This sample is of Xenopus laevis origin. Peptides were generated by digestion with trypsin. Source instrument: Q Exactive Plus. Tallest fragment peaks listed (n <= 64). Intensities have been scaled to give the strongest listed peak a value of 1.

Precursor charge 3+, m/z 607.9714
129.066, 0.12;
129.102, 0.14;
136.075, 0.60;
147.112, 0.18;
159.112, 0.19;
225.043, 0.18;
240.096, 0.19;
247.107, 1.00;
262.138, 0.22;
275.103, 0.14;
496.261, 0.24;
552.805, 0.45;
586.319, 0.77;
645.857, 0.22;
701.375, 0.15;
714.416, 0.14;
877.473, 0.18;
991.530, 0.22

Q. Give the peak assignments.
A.
147.112  y(1)
262.138  y(2)
586.319  y(5)
714.416  y(6)
877.473  y(7)
991.530  y(8)
496.261  y(8)^2+
552.805  y(9)^2+
645.857  y(11)^2+
275.103  b(2)
129.102  y(1)-H2O
701.375  y(12)-NH3^2+
247.107  a(2)
136.075  Y immonium

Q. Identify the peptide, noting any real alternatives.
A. (pyro)-QYEQSVINYKPNIDK - 0.99

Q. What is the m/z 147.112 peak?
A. The annotation at m/z 147.112 is y(1), which stands for the last residue (K), charge 1+.